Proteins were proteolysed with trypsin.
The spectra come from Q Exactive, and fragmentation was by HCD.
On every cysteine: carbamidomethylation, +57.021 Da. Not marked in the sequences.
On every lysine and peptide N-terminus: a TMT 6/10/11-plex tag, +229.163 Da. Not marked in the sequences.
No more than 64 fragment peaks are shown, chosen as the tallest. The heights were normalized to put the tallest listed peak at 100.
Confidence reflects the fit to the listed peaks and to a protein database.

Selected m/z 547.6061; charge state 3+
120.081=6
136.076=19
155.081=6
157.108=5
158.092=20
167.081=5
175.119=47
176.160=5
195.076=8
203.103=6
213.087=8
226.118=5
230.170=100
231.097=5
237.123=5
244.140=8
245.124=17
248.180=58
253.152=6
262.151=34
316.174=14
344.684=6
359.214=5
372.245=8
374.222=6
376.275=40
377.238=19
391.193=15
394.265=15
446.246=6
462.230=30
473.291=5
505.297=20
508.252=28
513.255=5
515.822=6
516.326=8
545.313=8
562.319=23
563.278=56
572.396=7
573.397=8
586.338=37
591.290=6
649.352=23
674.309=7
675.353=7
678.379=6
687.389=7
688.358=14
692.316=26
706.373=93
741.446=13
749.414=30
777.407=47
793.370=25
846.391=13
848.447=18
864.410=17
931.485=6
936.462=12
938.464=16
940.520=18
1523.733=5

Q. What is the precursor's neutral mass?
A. 1639.796 Da, which is the difference m/z − 1.00728 multiplied by 3.

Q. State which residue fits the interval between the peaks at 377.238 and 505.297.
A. A gap of 128.059 fits glutamine (Q), residue mass 128.059.

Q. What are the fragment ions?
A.
ion	m/z
y1 +R	175.119
y2 +S	262.151
y3 +E	391.193
y4 +A	462.230
y5 +T	563.278
y6 +E	692.316
y7 +T	793.370
y8 +A	864.410
b1 +F	377.238
b2 +Q	505.297
b3 +G	562.319
b4 +S	649.352
b5 +G	706.373
b6 +A	777.407
b7 +A	848.447
y1-18	157.108
y1-17	158.092
y2-18	244.140
y2-17	245.124
y6-18	674.309
y8-18	846.391
b5-18	688.358
b8-18	931.485
a5	678.379
a6	749.414
TE-28 internal	203.103
TE-18 internal	213.087
TE internal	231.097
imm F	120.081
cleaved tag	230.170

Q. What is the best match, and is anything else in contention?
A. FQGSGAATETAESR
Assignment confidence: 99%

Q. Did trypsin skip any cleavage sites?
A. None.

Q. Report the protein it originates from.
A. Histone-lysine N-methyltransferase SETD1A (SETD1A, O15047), residues 204 to 217.